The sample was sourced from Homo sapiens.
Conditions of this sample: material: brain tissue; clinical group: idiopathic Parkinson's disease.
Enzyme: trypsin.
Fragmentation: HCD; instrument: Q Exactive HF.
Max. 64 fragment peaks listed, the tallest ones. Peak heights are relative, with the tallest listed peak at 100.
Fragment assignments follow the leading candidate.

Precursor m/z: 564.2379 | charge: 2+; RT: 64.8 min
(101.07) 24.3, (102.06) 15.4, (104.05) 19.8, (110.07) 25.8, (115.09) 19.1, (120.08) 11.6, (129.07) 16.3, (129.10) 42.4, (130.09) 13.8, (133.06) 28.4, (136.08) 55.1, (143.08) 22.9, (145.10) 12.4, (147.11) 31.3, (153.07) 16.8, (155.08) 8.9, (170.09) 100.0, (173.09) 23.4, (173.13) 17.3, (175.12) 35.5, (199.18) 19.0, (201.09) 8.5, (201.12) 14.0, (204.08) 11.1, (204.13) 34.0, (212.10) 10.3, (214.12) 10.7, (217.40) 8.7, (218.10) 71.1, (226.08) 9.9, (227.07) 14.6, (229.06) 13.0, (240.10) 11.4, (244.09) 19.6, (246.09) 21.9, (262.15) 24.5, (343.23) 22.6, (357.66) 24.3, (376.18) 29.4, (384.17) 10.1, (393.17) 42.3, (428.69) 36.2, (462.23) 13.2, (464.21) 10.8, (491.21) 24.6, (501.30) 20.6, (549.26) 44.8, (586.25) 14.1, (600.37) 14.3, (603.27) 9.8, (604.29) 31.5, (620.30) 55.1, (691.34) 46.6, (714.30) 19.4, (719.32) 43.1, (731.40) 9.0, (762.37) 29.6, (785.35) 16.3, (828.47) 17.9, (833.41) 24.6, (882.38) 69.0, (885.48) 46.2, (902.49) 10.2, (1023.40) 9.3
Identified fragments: y1 +K (147.11); y2 +G (204.13); y4 +GD (376.18); y5 +D (491.21); y6 +L (604.29); y7 +D (719.32); y8 +Y (882.38); b2 +NM (246.09); y1-H2O (129.10); y1-NH3 (130.09); b2-NH3 (229.06); a2 (218.10); immonium M (104.05); immonium Y (136.08)
Peptide call: NMYDLDGDGK 99%
Molecular formula: C46H70N12O19S
Source protein: Visinin-like protein 1 (VSNL1, P62760)
Peptide ends: one end was not made by the enzyme
Residues whose order the peaks leave open: N1-M2, G7-D8